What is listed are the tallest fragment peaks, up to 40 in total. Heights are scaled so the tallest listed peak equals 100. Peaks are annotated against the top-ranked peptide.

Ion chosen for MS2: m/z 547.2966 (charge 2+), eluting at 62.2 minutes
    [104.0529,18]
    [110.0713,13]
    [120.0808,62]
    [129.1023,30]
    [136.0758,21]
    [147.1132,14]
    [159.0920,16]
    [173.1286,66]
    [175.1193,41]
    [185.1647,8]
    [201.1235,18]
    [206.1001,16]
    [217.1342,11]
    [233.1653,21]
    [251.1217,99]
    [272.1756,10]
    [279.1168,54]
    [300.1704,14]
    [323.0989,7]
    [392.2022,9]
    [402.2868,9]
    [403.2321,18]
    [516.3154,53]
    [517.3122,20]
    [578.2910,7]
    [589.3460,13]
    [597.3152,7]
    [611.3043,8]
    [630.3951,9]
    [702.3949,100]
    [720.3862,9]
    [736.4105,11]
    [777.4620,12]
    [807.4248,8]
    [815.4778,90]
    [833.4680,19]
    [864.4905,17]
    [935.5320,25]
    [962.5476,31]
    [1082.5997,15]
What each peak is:
175.1193  y1
403.2321  y3
516.3154  y4
702.3949  y5
815.4778  y6
962.5476  y7
279.1168  b2
392.2022  b3
251.1217  a2
272.1756  internal LW-28
300.1704  internal LW
104.0529  M immonium
120.0808  F immonium
159.0920  W immonium
Candidate: MFLWLVER
Conf.: confident
Calculated monoisotopic mass: 1092.5790 Da
Error: -0.3 ppm
Explained intensity: 60%
Cleavages seen: 6 of 7
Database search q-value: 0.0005
Measured neutral mass: 1092.579 Da
Order taken from the database: V6-E7
Another precursor seems to contribute: SLNNQFASFIDKVR [z=3] - b2 201.1235, y4 517.3122, y5 630.3951, y6 777.4620, y7 864.4905, y8 935.5320, y9 1082.5997

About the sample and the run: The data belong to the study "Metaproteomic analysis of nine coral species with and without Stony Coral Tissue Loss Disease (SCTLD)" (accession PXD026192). Recorded for this sample: organism: Pseudodiploria clivosa; material: coral nubbin (tissue with skeleton). Digestion enzyme: trypsin. Mass spectrometer: Orbitrap Fusion Lumos.